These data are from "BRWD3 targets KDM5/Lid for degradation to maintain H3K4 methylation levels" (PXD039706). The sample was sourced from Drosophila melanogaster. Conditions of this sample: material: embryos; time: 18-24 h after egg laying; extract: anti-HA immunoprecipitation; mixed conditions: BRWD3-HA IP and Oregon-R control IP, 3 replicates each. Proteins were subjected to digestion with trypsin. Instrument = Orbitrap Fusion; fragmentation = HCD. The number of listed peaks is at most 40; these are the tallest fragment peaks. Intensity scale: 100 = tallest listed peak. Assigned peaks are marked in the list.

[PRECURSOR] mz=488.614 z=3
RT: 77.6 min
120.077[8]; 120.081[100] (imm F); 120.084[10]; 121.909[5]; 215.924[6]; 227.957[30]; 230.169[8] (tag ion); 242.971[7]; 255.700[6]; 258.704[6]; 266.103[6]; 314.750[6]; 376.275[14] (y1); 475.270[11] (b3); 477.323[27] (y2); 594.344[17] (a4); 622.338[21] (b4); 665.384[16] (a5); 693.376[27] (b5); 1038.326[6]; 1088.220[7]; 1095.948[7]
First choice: (tmt)-GTSFAFFTK(tmt) 99%
Cleavages seen: 5 of 8
Source protein: ATP-dependent RNA helicase p62 (Rm62, P19109)
Species: Drosophila melanogaster
Order taken from the database: G1-S3